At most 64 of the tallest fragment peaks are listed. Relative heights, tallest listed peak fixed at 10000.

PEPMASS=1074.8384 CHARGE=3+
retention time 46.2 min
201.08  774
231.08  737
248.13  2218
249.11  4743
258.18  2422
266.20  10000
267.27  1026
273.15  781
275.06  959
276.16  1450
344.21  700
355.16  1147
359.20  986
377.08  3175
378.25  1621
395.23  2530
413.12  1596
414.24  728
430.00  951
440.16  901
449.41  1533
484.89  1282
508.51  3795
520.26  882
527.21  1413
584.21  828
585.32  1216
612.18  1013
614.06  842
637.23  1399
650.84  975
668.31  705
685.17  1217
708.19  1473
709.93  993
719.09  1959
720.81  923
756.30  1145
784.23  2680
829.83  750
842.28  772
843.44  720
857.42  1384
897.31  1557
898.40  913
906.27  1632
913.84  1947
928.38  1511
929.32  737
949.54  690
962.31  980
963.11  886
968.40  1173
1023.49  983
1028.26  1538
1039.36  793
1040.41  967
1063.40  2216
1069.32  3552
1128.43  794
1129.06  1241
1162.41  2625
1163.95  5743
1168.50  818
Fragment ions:
| m/z | ion |
|---|---|
| 248.13 | b(2)-18 |
| 249.11 | b(2)-17 |
| 258.18 | y(2)-18 |
| 266.20 | b(2) |
| 276.16 | y(2) |
| 359.20 | y(3)-18 |
| 377.08 | y(3) |
| 413.12 | b(3) |
| 449.41 | b(8)^2 |
| 484.89 | b(9)^2 |
| 508.51 | y(4) |
| 520.26 | b(10)^2 |
| 527.21 | b(4) |
| 584.21 | b(5) |
| 637.23 | y(5) |
| 668.31 | b(6)-17 |
| 685.17 | b(6) |
| 708.19 | y(6) |
| 756.30 | b(15)^2 or a(7) |
| 784.23 | b(7) |
| 897.31 | b(8) |
| 898.40 | b(8) M+1 |
| 913.84 | y(15)^2 |
| 928.38 | y(8) |
| 929.32 | y(8) M+1 |
| 949.54 | b(26)^3 |
| 968.40 | b(9) |
| 1028.26 | y(18)^2 |
| 1039.36 | b(10) |
| 1128.43 | y(20)^2 |
| 1162.41 | y(10) |
| 1163.95 | y(21)^2 |
| 1168.50 | b(11) |
Shortlist:
1) HQFNGTVLAAEGGDILYHHSFGYAEMTEK, probability 0.99
Modified residues: none | Monoisotopic mass: 3221.4876 Da | Error: +1.8 ppm | Explained intensity: 64% | Backbone bonds with an ion: 18 of 28 | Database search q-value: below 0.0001 | Protein match: Penicillin-binding protein 4* (pbpE, P32959) | Residues the ladder does not order: H1-Q2, G12-D14, I15-H19, S20-F21, G22-Y23, E28-K29

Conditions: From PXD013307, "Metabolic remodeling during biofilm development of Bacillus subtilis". Species: Bacillus subtilis subsp. subtilis NCIB 3610 = ATCC 6051 = DSM 10. Sample details: strain: NCIB 3610; material: pellicle biofilm cells; time: 28 h. The protein sample was treated with trypsin for digestion. Fragmentation technique: HCD. Fragment tolerance: 0.5 m/z.